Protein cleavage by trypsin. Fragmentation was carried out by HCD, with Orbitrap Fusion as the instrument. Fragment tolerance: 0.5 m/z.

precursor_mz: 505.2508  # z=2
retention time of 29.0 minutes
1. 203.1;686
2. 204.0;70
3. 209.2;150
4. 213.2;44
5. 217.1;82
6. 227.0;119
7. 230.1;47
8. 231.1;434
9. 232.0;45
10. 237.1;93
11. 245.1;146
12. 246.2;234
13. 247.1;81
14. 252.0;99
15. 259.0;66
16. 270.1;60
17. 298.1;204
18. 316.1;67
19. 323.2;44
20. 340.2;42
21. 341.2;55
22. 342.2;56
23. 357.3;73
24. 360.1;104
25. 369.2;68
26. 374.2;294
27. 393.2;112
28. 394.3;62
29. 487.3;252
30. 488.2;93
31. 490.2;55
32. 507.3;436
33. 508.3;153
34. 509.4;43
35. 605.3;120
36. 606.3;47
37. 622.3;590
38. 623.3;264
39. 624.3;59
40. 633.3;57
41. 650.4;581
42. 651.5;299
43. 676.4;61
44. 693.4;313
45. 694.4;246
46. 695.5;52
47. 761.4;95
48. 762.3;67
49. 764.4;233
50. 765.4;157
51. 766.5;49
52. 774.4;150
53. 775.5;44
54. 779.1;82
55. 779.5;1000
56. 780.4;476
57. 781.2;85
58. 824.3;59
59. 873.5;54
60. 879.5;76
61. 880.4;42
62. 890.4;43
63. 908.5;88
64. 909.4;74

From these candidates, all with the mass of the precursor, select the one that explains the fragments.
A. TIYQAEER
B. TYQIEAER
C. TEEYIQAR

C.

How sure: 0.99
Labelled peaks:
779.5  y6+
203.1  a2+
650.4  y5+
780.4  y6+ M+1
231.1  b2+
651.5  y5+ M+1
374.2  y3+
487.3  y4+
246.2  y2+
764.4  b6+
360.1  b3+
761.4  y6-H2O+
488.2  y4+ M+1
908.5  y7+
357.3  y3-NH3+
633.3  y5-NH3+
342.2  b3-H2O+
213.2  b2-H2O+
890.4  y7-H2O+